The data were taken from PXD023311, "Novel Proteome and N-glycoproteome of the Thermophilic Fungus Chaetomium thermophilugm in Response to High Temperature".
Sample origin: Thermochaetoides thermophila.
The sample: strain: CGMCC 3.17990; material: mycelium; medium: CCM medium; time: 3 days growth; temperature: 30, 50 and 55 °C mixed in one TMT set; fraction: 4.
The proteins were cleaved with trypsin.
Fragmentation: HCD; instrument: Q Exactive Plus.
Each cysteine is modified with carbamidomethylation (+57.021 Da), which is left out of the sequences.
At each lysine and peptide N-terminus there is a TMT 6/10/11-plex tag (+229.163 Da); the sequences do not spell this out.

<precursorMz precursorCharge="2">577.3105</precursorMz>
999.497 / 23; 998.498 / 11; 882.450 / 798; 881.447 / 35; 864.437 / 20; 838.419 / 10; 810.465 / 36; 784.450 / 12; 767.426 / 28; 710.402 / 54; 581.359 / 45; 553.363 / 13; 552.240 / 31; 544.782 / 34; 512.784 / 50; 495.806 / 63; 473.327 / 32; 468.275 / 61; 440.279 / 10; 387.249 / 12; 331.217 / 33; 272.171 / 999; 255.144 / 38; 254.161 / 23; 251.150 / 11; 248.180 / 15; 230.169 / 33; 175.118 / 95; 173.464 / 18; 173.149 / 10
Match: THLEGDPR, probability 99%
Modified residues: only the fixed ones | Theoretical neutral mass: 1152.6090 Da | Precursor error: -2.2 ppm | Bonds covered: 7 of 7 | Protein: Tyrosinase copper-binding domain-containing protein (CTHT_0018720, G0S2W4) | Taxon: Chaetomium thermophilum | Measured neutral mass: 1152.606 Da | Stretches of unproven order: none
Marked peaks:
y2 272.171
b6 882.450
y1 175.118
b2 468.275
b4 710.402
b3 581.359
y2-NH3 255.144
whole tag 230.169
b1 331.217
b5 767.426
y2-H2O 254.161
b6-H2O 864.437
a3 553.363
internal-HL 251.150
a2 440.279